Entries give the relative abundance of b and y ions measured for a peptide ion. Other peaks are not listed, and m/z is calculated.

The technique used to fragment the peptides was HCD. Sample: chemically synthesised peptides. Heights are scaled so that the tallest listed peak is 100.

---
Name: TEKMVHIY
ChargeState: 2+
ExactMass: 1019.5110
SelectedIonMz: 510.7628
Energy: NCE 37
peakList:
  182.081: 100  # y1
  726.360: 76  # b6
  231.098: 34  # b2
  432.224: 33  # y3
  295.165: 32  # y2
  790.428: 28  # y6
  363.684: 28  # b6^2
  662.333: 23  # y5
  490.233: 20  # b4
  589.301: 16  # b5
  531.293: 9  # y4

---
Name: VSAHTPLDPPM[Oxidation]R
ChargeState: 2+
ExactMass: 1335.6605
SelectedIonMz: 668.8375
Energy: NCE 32
peakList:
  516.260: 100  # y4
  496.251: 36  # b5
  841.424: 19  # y7
  821.415: 19  # b8
  395.204: 16  # b4
  942.471: 6  # y8
  175.119: 5  # y1
  540.269: 2  # y9^2
  619.303: 2  # y11^2
  187.108: 1  # b2
  706.388: 1  # b7
  575.787: 1  # y10^2
  421.215: 1  # y7^2
  322.154: 1  # y2

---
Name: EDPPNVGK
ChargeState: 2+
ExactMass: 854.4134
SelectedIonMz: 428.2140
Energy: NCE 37
peakList:
  514.298: 100  # y5
  611.351: 65  # y6
  306.179: 50  # y6^2
  204.134: 29  # y2
  303.203: 27  # y3
  417.246: 19  # y4
  147.113: 13  # y1
  257.653: 12  # y5^2
  245.077: 7  # b2

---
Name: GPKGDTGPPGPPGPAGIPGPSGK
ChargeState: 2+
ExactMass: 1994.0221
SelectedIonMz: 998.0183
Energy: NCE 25
peakList:
  542.293: 100  # y6
  1453.743: 56  # b17
  455.225: 14  # b5
  864.421: 12  # b10
  613.294: 11  # b7
  1382.743: 11  # y16
  1131.616: 9  # y13
  920.981: 8  # y21^2
  1540.812: 8  # y18
  1439.764: 5  # y17
  856.934: 5  # y20^2
  388.219: 5  # y4
  924.966: 5  # b22^2
  1283.638: 5  # b15
  1285.690: 4  # y15
  556.273: 4  # b6
  710.347: 4  # b8
  445.241: 4  # y5
  880.489: 3  # y10
  1034.563: 3  # y12
  712.399: 3  # y8
  1115.548: 3  # b13
  283.176: 3  # b3
  961.474: 3  # b11

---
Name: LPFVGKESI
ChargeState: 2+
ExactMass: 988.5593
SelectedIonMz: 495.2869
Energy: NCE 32
peakList:
  438.745: 100  # y8^2
  632.361: 45  # y6
  533.293: 40  # y5
  779.430: 38  # y7
  211.144: 15  # b2
  876.483: 15  # y8
  358.213: 8  # b3
  132.102: 6  # y1
  476.271: 6  # y4
  429.740: 6  # b8^2
  219.134: 4  # y2
  858.472: 2  # b8
  457.281: 2  # b4
  514.302: 2  # b5
  390.219: 1  # y7^2
  348.177: 1  # y3
  771.440: 1  # b7
  642.397: 1  # b6
  386.224: 1  # b7^2

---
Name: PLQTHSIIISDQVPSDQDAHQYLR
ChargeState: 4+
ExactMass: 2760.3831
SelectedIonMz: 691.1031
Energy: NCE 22
peakList:
  665.313: 100  # y11^2
  667.359: 21  # b12^2
  879.906: 17  # y15^2
  716.893: 17  # b13^2
  714.847: 12  # y12^2
  443.878: 11  # y11^3
  445.758: 10  # b8^2
  890.509: 8  # b8
  836.390: 6  # y14^2
  502.300: 5  # b9^2
  603.330: 5  # b11^2
  936.448: 5  # y16^2
  778.876: 4  # y13^2
  777.425: 4  # b7
  624.634: 4  # y16^3
  1003.594: 4  # b9
  389.216: 3  # b7^2
  545.816: 2  # b10^2
  616.786: 2  # y10^2
  586.940: 2  # y15^3
  662.329: 1  # y17^3
  476.900: 1  # y12^3
  1333.711: 1  # b12
  664.341: 1  # b6
  1432.779: 1  # b13
  1205.652: 1  # b11
  992.990: 1  # y17^2
  1329.618: 1  # y11
  716.384: 1  # y5
  579.325: 1  # y4
  519.587: 1  # y13^3
  175.119: 1  # y1
  787.421: 1  # y6
  515.757: 1  # y8^2
  451.266: 1  # y3
  394.214: 1  # y6^2

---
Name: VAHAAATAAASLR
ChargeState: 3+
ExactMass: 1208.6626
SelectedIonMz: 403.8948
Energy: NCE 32
peakList:
  446.272: 100  # y4
  517.309: 79  # y5
  375.235: 60  # y3
  175.119: 33  # y1
  450.246: 29  # b5
  521.283: 25  # b6
  308.172: 25  # b3
  588.346: 24  # y6
  379.209: 21  # b4
  622.331: 14  # b7
  288.203: 10  # y2
  693.368: 8  # b8
  171.113: 2  # b2
  764.405: 2  # b9
  311.669: 2  # b7^2
  689.394: 2  # y7
  223.640: 2  # y4^2
  347.188: 1  # b8^2
  259.158: 1  # y5^2
  831.468: 1  # y9
  188.121: 1  # y3^2
  261.145: 1  # b6^2
  902.505: 1  # y10
  225.627: 1  # b5^2

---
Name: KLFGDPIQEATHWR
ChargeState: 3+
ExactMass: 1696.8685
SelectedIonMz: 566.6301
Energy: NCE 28
peakList:
  561.303: 100  # b5
  728.852: 87  # y12^2
  569.294: 77  # y9^2
  785.394: 46  # y13^2
  799.385: 46  # y6
  927.443: 42  # y7
  771.440: 37  # b7
  670.342: 34  # y5
  599.305: 32  # y4
  658.356: 28  # b6
  655.318: 23  # y11^2
  498.257: 20  # y3
  361.198: 17  # y2
  464.225: 15  # y7^2
  242.186: 12  # b2
  626.807: 8  # y10^2
  450.253: 7  # b8^2
  329.682: 7  # b6^2
  335.675: 7  # y5^2
  175.119: 7  # y1
  514.774: 7  # b9^2
  899.499: 7  # b8
  249.632: 7  # y3^2
  400.196: 6  # y6^2
  1137.580: 6  # y9
  389.255: 5  # b3
  300.156: 5  # y4^2
  1028.541: 4  # b9
  386.224: 4  # b7^2
  669.346: 3  # b12^2
  1040.527: 2  # y8
  550.293: 2  # b10^2
  446.276: 2  # b4
  600.817: 2  # b11^2
  520.767: 2  # y8^2
  1099.578: 2  # b10
  1309.628: 2  # y11
  1200.626: 2  # b11
  762.386: 2  # b13^2